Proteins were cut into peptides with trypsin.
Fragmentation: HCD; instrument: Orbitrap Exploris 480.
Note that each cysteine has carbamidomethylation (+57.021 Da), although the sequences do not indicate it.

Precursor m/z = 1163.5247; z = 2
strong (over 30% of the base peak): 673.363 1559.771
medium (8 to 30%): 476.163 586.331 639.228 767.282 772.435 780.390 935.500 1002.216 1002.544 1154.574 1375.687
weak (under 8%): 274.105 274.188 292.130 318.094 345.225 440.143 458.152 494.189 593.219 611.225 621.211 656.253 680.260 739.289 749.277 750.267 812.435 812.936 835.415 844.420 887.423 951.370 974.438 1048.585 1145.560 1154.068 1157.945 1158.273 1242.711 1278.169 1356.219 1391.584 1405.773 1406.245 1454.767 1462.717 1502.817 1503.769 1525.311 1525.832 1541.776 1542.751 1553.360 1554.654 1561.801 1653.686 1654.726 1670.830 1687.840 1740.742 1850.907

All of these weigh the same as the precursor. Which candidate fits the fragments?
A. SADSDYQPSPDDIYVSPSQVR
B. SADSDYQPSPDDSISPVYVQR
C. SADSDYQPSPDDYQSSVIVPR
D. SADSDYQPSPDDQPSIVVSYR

Option A. Counting the matched b and y ions gives 21 for A, 13 for B, 13 for C and 13 for D.

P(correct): 99%
What each peak is:
mz,ion
274.105,b3
274.188,y2
292.130,internal YQ
318.094,internal DSD
458.152,b5-H2O
476.163,b5
494.189,internal SDYQ
586.331,y5
621.211,b6-H2O
639.228,b6
673.363,y6
739.289,a7
749.277,b7-H2O
750.267,b7-NH3
767.282,b7
772.435,y7
780.390,y14++
835.415,y15-H2O++
844.420,y15++
935.500,y8
951.370,b9
1048.585,y9
1375.687,y12
1391.584,b13
1462.717,y13
1541.776,y14-H2O
1542.751,y14-NH3
1559.771,y14
1653.686,b15
1670.830,y15-NH3
1687.840,y15
1740.742,b16
1850.907,y16